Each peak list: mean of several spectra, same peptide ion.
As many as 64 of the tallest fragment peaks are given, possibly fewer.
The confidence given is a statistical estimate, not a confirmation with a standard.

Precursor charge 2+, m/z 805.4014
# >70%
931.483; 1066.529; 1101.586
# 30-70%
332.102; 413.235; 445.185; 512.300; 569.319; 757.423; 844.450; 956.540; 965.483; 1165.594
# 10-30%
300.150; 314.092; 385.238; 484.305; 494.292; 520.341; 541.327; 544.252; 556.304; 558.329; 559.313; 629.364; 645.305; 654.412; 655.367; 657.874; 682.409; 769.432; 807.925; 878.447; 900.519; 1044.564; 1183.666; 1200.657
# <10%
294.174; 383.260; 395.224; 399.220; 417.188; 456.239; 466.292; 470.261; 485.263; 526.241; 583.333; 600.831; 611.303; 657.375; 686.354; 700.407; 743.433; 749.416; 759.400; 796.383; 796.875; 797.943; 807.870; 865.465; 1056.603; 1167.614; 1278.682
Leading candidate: DSELVTSENDLLFK (very high, 99%)
PTMs: none
Calculated monoisotopic mass: 1608.7883 Da
Bond coverage: 8 of 13
Ion assignments: 294.174 is y2 | 314.092 is b3-18 | 332.102 is b3 | 417.188 is a4 | 445.185 is b4 | 456.239 is int. NDLL | 520.341 is y4 | 526.241 is b5-18 | 544.252 is b5 | 645.305 is b6 | 749.416 is y6 | 796.383 is prec-18(2+) | 796.875 is prec-17(2+) | 878.447 is y7 | 965.483 is y8 | 1066.529 is y9 | 1165.594 is y10 | 1278.682 is y11

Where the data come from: The specimen is from Zea mays. Fragmentation was carried out by CID.